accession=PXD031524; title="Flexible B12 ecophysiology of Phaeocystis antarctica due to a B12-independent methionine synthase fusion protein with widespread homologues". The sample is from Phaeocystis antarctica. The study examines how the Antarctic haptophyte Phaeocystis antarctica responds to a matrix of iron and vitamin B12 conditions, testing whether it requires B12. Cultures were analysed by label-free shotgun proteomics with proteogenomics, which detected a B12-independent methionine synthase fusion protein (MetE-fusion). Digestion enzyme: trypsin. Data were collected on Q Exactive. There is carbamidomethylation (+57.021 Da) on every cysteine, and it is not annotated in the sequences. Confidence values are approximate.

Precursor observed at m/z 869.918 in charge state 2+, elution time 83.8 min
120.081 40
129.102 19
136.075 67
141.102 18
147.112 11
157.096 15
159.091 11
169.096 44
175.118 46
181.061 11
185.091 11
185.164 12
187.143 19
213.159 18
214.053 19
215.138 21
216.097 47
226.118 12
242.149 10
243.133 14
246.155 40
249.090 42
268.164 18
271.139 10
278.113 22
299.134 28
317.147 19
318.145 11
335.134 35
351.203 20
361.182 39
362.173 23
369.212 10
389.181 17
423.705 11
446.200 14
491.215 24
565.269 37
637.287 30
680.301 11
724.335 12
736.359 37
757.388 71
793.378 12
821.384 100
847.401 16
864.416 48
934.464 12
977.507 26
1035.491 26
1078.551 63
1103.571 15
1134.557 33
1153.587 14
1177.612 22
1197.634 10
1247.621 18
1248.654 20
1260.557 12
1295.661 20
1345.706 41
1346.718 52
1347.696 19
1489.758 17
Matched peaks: [(821.384, "y(7)"), (757.388, "y(7)-CH4SO"), (136.075, "imm(Y)"), (120.081, "imm(F)"), (335.134, "b(3)"), (278.113, "b(2)"), (129.102, "y(1)-H2O"), (934.464, "y(8)"), (724.335, "y(6)"), (147.112, "y(1)")]
Proposed peptide: YNGVEIELPPFEM[Oxidation]GK (confidence 90%)
Formula: C79H119N17O25S
Calculated mass: 1737.8284 Da
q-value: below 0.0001
Source protein: Elongation factor 1-gamma (PANT1444_LOCUS3421, A0A7S0E794)
Protein's organism: Phaeocystis antarctica
Observed mass: 1737.821 Da
Order not fixed by the main ion series: Y1-N2, V4-E7, P10-G14
Likely also present: SQTFSTYSDNQPAVTIQVFEGER (3+), giving y(1) 175.118, b(2) 216.097, b(3) 317.147, y(3) 361.182, y(5) 637.287, y(6) 736.359, y(7) 864.416, y(8) 977.507, y(9) 1078.551, y(10) 1177.612, y(11) 1248.654, y(12) 1345.706